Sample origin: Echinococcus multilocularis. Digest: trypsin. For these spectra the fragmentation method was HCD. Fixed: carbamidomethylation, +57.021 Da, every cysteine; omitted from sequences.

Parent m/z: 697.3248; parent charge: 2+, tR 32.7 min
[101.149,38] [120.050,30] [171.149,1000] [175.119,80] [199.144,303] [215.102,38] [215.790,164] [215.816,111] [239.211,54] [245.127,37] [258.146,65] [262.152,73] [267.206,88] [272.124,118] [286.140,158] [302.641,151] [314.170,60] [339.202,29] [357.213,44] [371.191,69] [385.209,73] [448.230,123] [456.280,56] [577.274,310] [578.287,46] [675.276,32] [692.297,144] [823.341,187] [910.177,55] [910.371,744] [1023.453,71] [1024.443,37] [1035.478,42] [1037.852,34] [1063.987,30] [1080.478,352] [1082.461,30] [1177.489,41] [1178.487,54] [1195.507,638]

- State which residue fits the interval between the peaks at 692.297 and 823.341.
  The spacing comes out at 131.044. That corresponds to methionine (M), residue mass 131.040.

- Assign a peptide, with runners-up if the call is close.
  VVDGLSMDEWSR
Reliability: secure

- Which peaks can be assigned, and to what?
  a2+	171.149
y1+	175.119
b2+	199.144
VD internal	215.102
y2-NH3+	245.127
GLS internal	258.146
y2+	262.152
VDG internal	272.124
DGL internal	286.140
b3+	314.170
b4+	371.191
VDGL internal	385.209
y3+	448.230
y4+	577.274
y5-NH3+	675.276
y5+	692.297
y6+	823.341
y7+	910.371
y8+	1023.453
y9+	1080.478
y10-H2O+	1177.489
y10-NH3+	1178.487
y10+	1195.507